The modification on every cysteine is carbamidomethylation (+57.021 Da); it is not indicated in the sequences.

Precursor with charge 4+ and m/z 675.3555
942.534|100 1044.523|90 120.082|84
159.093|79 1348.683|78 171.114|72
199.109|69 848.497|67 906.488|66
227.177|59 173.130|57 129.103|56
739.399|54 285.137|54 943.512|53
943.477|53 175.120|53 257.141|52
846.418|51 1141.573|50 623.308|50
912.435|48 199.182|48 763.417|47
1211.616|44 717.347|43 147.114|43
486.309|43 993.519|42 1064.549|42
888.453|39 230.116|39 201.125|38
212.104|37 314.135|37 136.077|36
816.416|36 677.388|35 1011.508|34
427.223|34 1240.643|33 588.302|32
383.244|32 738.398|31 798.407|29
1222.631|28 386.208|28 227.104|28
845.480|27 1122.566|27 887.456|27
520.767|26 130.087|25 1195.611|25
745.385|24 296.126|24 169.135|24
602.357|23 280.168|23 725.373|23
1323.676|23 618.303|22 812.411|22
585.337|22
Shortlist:
1. TPPTANHPVEPVTSVTQPSELLQQK (probable)
Modified residues: none | Molecular formula: C118H192N32O40 | Theoretical neutral mass: 2697.3974 Da | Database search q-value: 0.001 | Source protein: Protein transport protein Sec24B (SEC24B, O95487) | Residues whose order the peaks leave open: T1-P2, P3-E10, T13-Q17, S19-Q24
Peak identities: y1-H2O (129.103), y1-NH3 (130.087), y1 (147.114), a2 (171.114), b2 (199.109), internal-PSE-H2O (296.126), internal-PSE (314.135), y3-NH3 (386.208), internal-EPVT (427.223), internal-PPTANH (618.303), y7 (845.480), y8 (942.534), b10 (1044.523), b11 (1141.573), b12-H2O (1222.631), b12 (1240.643), b13-H2O (1323.676)

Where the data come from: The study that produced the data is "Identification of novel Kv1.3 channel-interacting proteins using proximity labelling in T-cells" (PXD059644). Source organism: Homo sapiens. Conditions of this sample: strain: Jurkat clone E6-1; material: cells; medium: RPMI-1640 with 10% FBS. Proteins were cut into peptides with trypsin. Note that the instrument was Q Exactive. Peaks come from MaxQuant's processed lists, in which most multiply charged fragments are given as 1+.